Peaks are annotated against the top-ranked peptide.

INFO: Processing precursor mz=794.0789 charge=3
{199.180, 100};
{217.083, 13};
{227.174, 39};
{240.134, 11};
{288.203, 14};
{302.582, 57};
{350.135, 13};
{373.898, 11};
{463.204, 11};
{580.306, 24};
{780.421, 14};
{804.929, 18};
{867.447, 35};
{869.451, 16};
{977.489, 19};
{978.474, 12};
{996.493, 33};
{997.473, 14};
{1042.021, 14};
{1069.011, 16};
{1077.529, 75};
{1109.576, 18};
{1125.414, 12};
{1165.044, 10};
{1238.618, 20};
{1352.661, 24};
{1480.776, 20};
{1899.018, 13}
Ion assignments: {"y2 +LR": 288.20, "y4 +YE": 580.31, "y6 +SI": 780.42, "y7 +S": 867.45, "y8 +E": 996.49, "y9 +L": 1109.58, "y10 +E": 1238.62, "y11 +N": 1352.66, "y13²⁺ +KK": 804.93, "y14²⁺ +E": 869.45, "y16²⁺ +TD": 977.49, "y18²⁺ +AE": 1077.53, "b2 +LI": 227.17, "y8-H2O": 978.47, "y18-NH3²⁺": 1069.01, "a2": 199.18, "TD internal": 217.08}
Match: LIAETDEKKNELESSIYELR - confident, 99%
Mods: none
Molecular formula: C103H170N26O38
Monoisotopic mass: 2379.2169 Da
Bonds covered: 12 of 19
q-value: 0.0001
From protein: Uncharacterized protein (ASPBRDRAFT_671211, A0A1L9UPN0)
Position in protein: 570-589
Measured neutral mass: 2379.215 Da
Residues whose order the peaks leave open: A3-E4, T5-D6, S15-I16, Y17-E18, L19-R20

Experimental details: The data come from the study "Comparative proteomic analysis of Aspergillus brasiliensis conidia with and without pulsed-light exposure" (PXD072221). The sample was obtained from Aspergillus brasiliensis CBS 101740. Recorded for this sample: strain: CBS 101740; material: conidia; treatment: untreated control; dose: 0 J/cm2. The peptides come from proteins digested with trypsin. Mass spectrometer: Q Exactive HF.